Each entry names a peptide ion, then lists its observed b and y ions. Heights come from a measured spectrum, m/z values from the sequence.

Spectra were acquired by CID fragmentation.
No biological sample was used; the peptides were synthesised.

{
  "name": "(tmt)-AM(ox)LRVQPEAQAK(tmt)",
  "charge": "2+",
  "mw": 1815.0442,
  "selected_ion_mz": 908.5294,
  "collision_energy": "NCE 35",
  "msms": {"301.207": [6, "b1"], "376.276": [56, "y1"], "447.313": [39, "y2"], "448.243": [17, "b2"], "500.785": [6, "y7 2+"], "561.327": [11, "b3"], "575.371": [22, "y3"], "585.829": [6, "b8 2+"], "646.409": [100, "y4"], "684.912": [11, "y10 2+"], "685.377": [33, "b10 2+"], "717.428": [8, "b4"], "758.429": [17, "y11 2+"], "775.451": [6, "y5"], "816.496": [11, "b5"], "872.504": [92, "y6"], "944.555": [36, "b6"], "1000.562": [11, "y7"], "1041.608": [6, "b7"], "1099.631": [14, "y8"], "1170.650": [31, "b8"], "1241.687": [8, "b9"], "1255.732": [3, "y9"], "1369.746": [11, "b10"], "1440.783": [11, "b11"]}
}

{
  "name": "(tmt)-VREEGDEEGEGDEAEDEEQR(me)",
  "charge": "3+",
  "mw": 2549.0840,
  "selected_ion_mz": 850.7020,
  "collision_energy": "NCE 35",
  "msms": {"307.695": [1, "b3 2+"], "317.193": [2, "y2"], "372.216": [1, "b4 2+"], "458.240": [12, "b6 2+"], "522.762": [4, "b7 2+"], "567.731": [3, "y9 2+"], "575.278": [5, "y4"], "587.283": [6, "b8 2+"], "596.242": [2, "y10 2+"], "614.382": [1, "b3"], "615.794": [3, "b9 2+"], "660.763": [1, "y11 2+"], "680.315": [7, "b10 2+"], "690.305": [5, "y5"], "708.826": [4, "b11 2+"], "743.425": [3, "b4"], "753.795": [2, "y13 2+"], "766.339": [17, "b12 2+"], "800.446": [11, "b5"], "818.316": [100, "y14 2+"], "819.348": [33, "y6"], "830.860": [11, "b13 2+"], "866.379": [3, "b14 2+"], "890.385": [4, "y7"], "915.473": [2, "b6"], "930.900": [2, "b15 2+"], "988.414": [11, "b16 2+"], "1019.428": [22, "y8"], "1044.516": [2, "b7"], "1052.935": [1, "b17 2+"], "1111.434": [2, "y19 2+"], "1117.456": [8, "b18 2+"], "1134.455": [1, "y9"], "1173.558": [1, "b8"], "1181.486": [2, "b19 2+"], "1191.476": [6, "y10"], "1377.540": [2, "y12"], "1506.583": [1, "y13"], "1635.625": [1, "y14"]}
}

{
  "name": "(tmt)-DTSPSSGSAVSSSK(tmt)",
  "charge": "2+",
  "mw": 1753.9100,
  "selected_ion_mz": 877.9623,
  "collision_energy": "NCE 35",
  "msms": {"345.197": [42, "b1"], "376.276": [23, "y1"], "446.245": [21, "b2"], "463.308": [15, "y2"], "476.269": [3, "y8 2+"], "533.277": [43, "b3"], "550.340": [20, "y3"], "611.827": [6, "y11 2+"], "630.330": [5, "b4"], "637.372": [68, "y4"], "655.344": [4, "y12 2+"], "705.867": [8, "y13 2+"], "717.362": [18, "b5"], "736.440": [31, "y5"], "804.394": [25, "b6"], "807.477": [18, "y6"], "861.415": [37, "b7"], "894.509": [13, "y7"], "948.447": [16, "b8"], "951.531": [26, "y8"], "1019.484": [24, "b9"], "1038.563": [24, "y9"], "1118.553": [34, "b10"], "1125.595": [11, "y10"], "1205.585": [15, "b11"], "1222.648": [100, "y11"], "1292.617": [10, "b12"], "1309.680": [29, "y12"], "1379.649": [9, "b13"], "1410.727": [66, "y13"]}
}

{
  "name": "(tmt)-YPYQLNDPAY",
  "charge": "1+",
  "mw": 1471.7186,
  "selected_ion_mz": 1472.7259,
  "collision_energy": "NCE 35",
  "msms": {"653.350": [2, "b3"], "781.408": [7, "b4"], "894.492": [7, "b5"], "1008.535": [7, "b6"], "1080.500": [9, "y9"], "1123.562": [100, "b7"], "1291.652": [9, "b9"]}
}

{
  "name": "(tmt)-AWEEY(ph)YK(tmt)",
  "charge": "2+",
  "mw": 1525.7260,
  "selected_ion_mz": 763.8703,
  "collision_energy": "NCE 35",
  "msms": {"301.207": [40, "b1"], "376.276": [65, "y1"], "487.287": [44, "b2"], "520.731": [8, "y5 2+"], "539.339": [21, "y2"], "613.770": [5, "y6 2+"], "616.329": [51, "b3"], "745.372": [100, "b4"], "782.369": [41, "y3"], "911.411": [11, "y4"], "988.401": [18, "b5"], "1040.454": [2, "y5"], "1151.465": [50, "b6"], "1226.533": [57, "y6"]}
}

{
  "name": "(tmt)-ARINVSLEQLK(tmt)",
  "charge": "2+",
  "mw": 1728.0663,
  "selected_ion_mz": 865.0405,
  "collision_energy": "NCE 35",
  "msms": {"376.276": [100, "y1"], "489.360": [50, "y2"], "617.418": [75, "y3"], "620.864": [25, "b9 2+"], "746.461": [25, "y4"], "783.504": [75, "b5"], "946.577": [50, "y6"], "1112.662": [100, "b8"], "1240.721": [50, "b9"], "1353.805": [75, "b10"]}
}

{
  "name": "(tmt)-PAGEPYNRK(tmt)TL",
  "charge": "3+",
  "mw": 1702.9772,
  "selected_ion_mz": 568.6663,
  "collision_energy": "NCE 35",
  "msms": {"233.150": [2, "y2"], "373.758": [2, "y4 2+"], "398.260": [7, "b2"], "430.779": [3, "y5 2+"], "455.282": [11, "b3"], "512.311": [3, "y6 2+"], "557.796": [9, "b8 2+"], "560.837": [100, "y7 2+"], "584.324": [97, "b4"], "590.407": [9, "y3"], "653.869": [8, "y9 2+"], "681.377": [5, "b5"], "689.388": [7, "y10 2+"], "786.949": [1, "b10 2+"], "844.440": [6, "b6"], "1120.668": [1, "y7"]}
}

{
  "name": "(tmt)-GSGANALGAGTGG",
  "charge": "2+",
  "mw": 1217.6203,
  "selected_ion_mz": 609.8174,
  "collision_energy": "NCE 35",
  "msms": {"234.108": [7, "y3"], "287.192": [7, "b1"], "291.130": [23, "y4"], "362.167": [10, "y5"], "374.224": [3, "b2"], "419.188": [70, "y6"], "502.282": [7, "b4"], "532.273": [20, "y7"], "603.310": [7, "y8"], "616.325": [3, "b5"], "687.362": [23, "b6"], "717.353": [7, "y9"], "800.446": [100, "b7"], "857.468": [23, "b8"], "928.505": [80, "b9"], "985.526": [23, "b10"]}
}

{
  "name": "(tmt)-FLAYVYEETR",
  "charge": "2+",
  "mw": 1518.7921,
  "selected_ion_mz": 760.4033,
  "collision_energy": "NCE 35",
  "msms": {"276.167": [81, "y2"], "349.161": [27, "y5 2+"], "377.239": [77, "b1"], "405.209": [26, "y3"], "490.323": [71, "b2"], "534.252": [10, "y4"], "561.360": [66, "b3"], "572.288": [1, "y9 2+"], "697.315": [41, "y5"], "724.423": [100, "b4"], "796.384": [31, "y6"], "823.492": [89, "b5"], "959.447": [47, "y7"], "986.555": [23, "b6"], "1030.484": [37, "y8"], "1115.597": [34, "b7"], "1143.568": [34, "y9"], "1244.640": [29, "b8"], "1345.688": [7, "b9"]}
}

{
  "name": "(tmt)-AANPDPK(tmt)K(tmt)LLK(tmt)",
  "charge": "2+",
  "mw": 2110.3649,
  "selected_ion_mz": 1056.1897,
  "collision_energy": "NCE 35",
  "msms": {"372.244": [2, "b2"], "376.276": [2, "y1"], "486.287": [8, "b3"], "489.360": [2, "y2"], "583.340": [2, "b4"], "602.444": [2, "y3"], "698.367": [41, "b5"], "707.510": [100, "y6 2+"], "755.471": [2, "b8 2+"], "812.013": [3, "b9 2+"], "813.550": [6, "y8 2+"], "868.556": [8, "b10 2+"], "870.571": [4, "y9 2+"], "906.090": [5, "y10 2+"], "959.702": [4, "y4"], "1152.678": [2, "b7"], "1414.012": [49, "y6"], "1509.936": [1, "b8"], "1623.020": [1, "b9"], "1626.092": [6, "y8"], "1736.104": [3, "b10"], "1740.135": [2, "y9"], "1811.172": [1, "y10"]}
}

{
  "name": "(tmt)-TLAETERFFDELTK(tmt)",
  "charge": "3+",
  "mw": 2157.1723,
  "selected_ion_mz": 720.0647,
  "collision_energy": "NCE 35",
  "msms": {"331.218": [24, "b1"], "360.229": [3, "y4 2+"], "376.276": [78, "y1"], "444.302": [36, "b2"], "477.323": [86, "y2"], "491.276": [2, "y6 2+"], "515.339": [72, "b3"], "564.811": [7, "y7 2+"], "589.324": [19, "b8 2+"], "590.407": [83, "y3"], "642.861": [64, "y8 2+"], "644.382": [78, "b4"], "662.859": [60, "b9 2+"], "707.382": [9, "y9 2+"], "745.429": [22, "b5"], "757.906": [100, "y10 2+"], "784.893": [52, "b11 2+"], "822.428": [17, "y11 2+"], "834.477": [29, "y5"], "841.435": [24, "b12 2+"], "857.946": [31, "y12 2+"], "874.472": [48, "b6"], "891.959": [29, "b13 2+"], "914.488": [55, "y13 2+"], "981.545": [21, "y6"], "1030.573": [2, "b7"], "1128.614": [22, "y7"], "1177.641": [2, "b8"], "1284.715": [14, "y8"], "1439.737": [7, "b10"], "1568.779": [3, "b11"], "1681.864": [2, "b12"]}
}

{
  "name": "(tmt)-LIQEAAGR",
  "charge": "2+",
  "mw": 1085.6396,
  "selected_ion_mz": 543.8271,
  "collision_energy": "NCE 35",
  "msms": {"175.119": [24, "y1"], "187.611": [3, "y4 2+"], "232.140": [5, "y2"], "303.178": [5, "y3"], "316.162": [9, "y6 2+"], "343.254": [61, "b1"], "372.704": [6, "y7 2+"], "374.215": [79, "y4"], "456.338": [31, "b2"], "503.257": [8, "y5"], "584.397": [18, "b3"], "631.316": [22, "y6"], "713.440": [77, "b4"], "744.400": [100, "y7"], "784.477": [28, "b5"], "855.514": [32, "b6"], "912.535": [60, "b7"]}
}

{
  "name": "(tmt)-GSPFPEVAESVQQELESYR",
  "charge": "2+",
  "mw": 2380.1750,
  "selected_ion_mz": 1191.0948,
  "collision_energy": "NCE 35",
  "msms": {"374.224": [22, "b2"], "425.214": [29, "y3"], "471.276": [4, "b3"], "554.257": [6, "y4"], "618.345": [64, "b4"], "619.804": [15, "y10 2+"], "667.341": [34, "y5"], "715.398": [9, "b5"], "719.844": [2, "y12 2+"], "796.384": [18, "y6"], "844.440": [82, "b6"], "882.426": [6, "y15 2+"], "924.442": [21, "y7"], "943.509": [62, "b7"], "955.960": [6, "y16 2+"], "1004.487": [9, "y17 2+"], "1014.546": [39, "b8"], "1048.003": [6, "y18 2+"], "1052.501": [32, "y8"], "1143.588": [61, "b9"], "1151.569": [29, "y9"], "1230.620": [22, "b10"], "1238.601": [76, "y10"], "1329.689": [16, "b11"], "1367.644": [42, "y11"], "1438.681": [84, "y12"], "1457.747": [20, "b12"], "1537.749": [57, "y13"], "1585.806": [14, "b13"], "1666.792": [5, "y14"], "1714.849": [20, "b14"], "1763.845": [100, "y15"], "1827.933": [7, "b15"], "1910.913": [6, "y16"], "1956.975": [18, "b16"]}
}